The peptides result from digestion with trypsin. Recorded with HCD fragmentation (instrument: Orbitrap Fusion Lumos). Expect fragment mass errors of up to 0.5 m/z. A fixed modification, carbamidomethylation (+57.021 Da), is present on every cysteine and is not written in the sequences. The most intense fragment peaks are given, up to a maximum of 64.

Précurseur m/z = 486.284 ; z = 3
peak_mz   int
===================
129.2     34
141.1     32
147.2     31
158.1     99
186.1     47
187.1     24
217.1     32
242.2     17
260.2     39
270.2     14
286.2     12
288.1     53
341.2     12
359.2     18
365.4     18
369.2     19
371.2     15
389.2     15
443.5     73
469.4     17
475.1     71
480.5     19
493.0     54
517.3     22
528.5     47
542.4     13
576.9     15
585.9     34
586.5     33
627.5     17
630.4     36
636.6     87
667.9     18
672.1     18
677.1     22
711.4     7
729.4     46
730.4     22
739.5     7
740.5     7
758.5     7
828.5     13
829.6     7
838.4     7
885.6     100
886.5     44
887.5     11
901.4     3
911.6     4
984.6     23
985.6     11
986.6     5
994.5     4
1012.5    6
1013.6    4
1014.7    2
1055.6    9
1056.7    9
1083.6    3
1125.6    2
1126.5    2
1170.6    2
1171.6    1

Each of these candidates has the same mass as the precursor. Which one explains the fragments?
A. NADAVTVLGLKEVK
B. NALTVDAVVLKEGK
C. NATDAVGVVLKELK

Answer C: NATDAVGVVLKELK. Matching b and y ions: 7 for A, 6 for B and 19 for C.

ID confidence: high
Peak labels: y1-H2O (129.2) | y1 (147.2) | a2 (158.1) | b2 (186.1) | y2-H2O (242.2) | y2 (260.2) | b3-NH3 (270.2) | y6++ (365.4) | y3-H2O (371.2) | y3 (389.2) | y8++ (443.5) | prec-H2O+++ (480.5) | y9++ (493.0) | y4 (517.3) | y10++ (528.5) | y11-H2O++ (576.9) | y11++ (585.9) | y12-H2O++ (627.5) | y5 (630.4) | y12++ (636.6) | y13++ (672.1) | y6 (729.4) | y6 13C (730.4) | y7 (828.5) | y7 13C (829.6) | y8 (885.6) | y8 13C (886.5) | y9 (984.6) | y9 13C (985.6) | y10 (1055.6) | y11 (1170.6) | y11 13C (1171.6)